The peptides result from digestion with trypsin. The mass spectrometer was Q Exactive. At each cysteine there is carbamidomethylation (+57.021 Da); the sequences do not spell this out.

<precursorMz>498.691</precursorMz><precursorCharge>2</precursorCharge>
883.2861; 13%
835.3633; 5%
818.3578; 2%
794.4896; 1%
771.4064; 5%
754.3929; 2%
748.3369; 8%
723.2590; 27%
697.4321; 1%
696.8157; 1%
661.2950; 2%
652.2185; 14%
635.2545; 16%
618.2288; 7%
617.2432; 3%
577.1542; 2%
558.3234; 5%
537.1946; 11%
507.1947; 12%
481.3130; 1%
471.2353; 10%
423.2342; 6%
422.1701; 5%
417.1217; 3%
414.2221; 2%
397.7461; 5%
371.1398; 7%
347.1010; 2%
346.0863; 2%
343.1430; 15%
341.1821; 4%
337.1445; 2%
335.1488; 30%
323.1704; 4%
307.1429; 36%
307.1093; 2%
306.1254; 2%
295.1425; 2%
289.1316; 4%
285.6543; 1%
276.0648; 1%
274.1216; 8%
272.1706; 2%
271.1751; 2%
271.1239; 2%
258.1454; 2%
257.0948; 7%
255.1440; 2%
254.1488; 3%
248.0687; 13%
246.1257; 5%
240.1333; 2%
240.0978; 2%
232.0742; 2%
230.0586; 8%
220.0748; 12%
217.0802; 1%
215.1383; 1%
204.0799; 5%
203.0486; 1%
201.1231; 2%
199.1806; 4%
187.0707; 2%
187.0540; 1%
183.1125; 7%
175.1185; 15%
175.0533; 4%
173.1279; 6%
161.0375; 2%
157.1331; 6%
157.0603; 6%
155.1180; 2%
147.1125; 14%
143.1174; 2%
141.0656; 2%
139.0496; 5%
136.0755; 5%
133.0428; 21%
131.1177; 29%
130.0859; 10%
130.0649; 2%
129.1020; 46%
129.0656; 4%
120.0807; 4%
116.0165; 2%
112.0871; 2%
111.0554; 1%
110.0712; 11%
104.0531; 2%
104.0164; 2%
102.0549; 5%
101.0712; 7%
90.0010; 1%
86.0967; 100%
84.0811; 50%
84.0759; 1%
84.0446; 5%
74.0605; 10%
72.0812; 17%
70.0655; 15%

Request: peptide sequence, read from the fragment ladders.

In neutral form, the 2+ precursor at m/z 498.691 has a mass of 995.367 Da.

y-ion series, C-terminus onward, starting at 19.018 (water plus a proton):
y1 147.1125: +128.0947 = K
y2 307.1429: +160.0304 = C(+57.02)
y3 422.1701: +115.0272 = D
y4 537.1946: +115.0245 = D
y5 652.2185: +115.0239 = D
y6 723.2590: +71.0405 = A
y7 883.2861: +160.0271 = C(+57.02)
From the end of the y ladder to the whole peptide (MH+): 113.09 = L/I

The matched sequence, LCADDDCK, has a theoretical mass of 995.369 Da. Note that the steps do not separate L from I.

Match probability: 99%
Ion assignments:
147.1125  y1
307.1429  y2
422.1701  y3
537.1946  y4
652.2185  y5
723.2590  y6
883.2861  y7
274.1216  b2
129.1020  y1-H2O
130.0859  y1-NH3
289.1316  y2-H2O
246.1257  a2
346.0863  internal-DDD
347.1010  internal-CAD
417.1217  internal-ADDD
84.0811  imm K-NH3
86.0967  imm L/I
133.0428  imm C(cam)